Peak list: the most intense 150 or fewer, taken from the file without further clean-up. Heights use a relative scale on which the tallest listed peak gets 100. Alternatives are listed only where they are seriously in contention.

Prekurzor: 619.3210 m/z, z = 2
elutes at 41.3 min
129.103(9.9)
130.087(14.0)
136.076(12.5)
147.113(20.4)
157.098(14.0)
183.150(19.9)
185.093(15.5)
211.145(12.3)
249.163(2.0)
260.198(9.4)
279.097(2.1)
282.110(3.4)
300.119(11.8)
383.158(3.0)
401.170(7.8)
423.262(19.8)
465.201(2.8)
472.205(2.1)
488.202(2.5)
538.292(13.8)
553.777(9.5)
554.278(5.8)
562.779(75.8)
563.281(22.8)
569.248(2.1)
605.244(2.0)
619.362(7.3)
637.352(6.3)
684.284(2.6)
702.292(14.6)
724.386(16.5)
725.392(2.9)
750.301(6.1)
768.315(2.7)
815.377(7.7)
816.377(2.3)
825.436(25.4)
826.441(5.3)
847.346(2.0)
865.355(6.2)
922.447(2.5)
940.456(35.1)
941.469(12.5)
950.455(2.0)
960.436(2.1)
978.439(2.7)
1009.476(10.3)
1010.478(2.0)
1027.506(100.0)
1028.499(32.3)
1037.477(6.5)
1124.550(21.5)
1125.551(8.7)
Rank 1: LPSDTSVDYIK
Confidence: firm
Chemical formula: C55H88N12O20 | Intensity explained: 84% | Protein: Signal peptidase I (BruAb1_0677, Q57E82) | Taxon: Brucella abortus | Order taken from the database: none
Fragment assignments: 129.103 (y1-H2O); 130.087 (y1-NH3); 136.076 (immonium Y); 147.113 (y1); 157.098 (internal PS-CO); 183.150 (a2); 185.093 (internal PS); 211.145 (b2); 260.198 (y2); 279.097 (internal DY); 282.110 (internal PSD-H2O); 300.119 (internal PSD); 401.170 (internal PSDT); 423.262 (y3); 465.201 (internal SVDY); 488.202 (internal PSDTS); 538.292 (y4); 553.777 (y10-H2O 2+); 554.278 (y10-H2O 2+ 13C); 562.779 (y10 2+); 563.281 (y10 2+ 13C); 637.352 (y5); 724.386 (y6); 725.392 (y6 13C); 815.377 (b8); 816.377 (b8 13C); 825.436 (y7); 826.441 (y7 13C); 922.447 (y8-H2O); 940.456 (y8); 950.455 (a9); 960.436 (b9-H2O); 978.439 (b9); 1009.476 (y9-H2O); 1010.478 (y9-H2O 13C); 1027.506 (y9); 1124.550 (y10); 1125.551 (y10 13C)

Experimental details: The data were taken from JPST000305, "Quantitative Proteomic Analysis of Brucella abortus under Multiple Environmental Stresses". The sample derives from Brucella abortus. Sample details: strain: 104-M; material: cells. The protein sample was treated with trypsin for digestion. Which instrument? Q Exactive.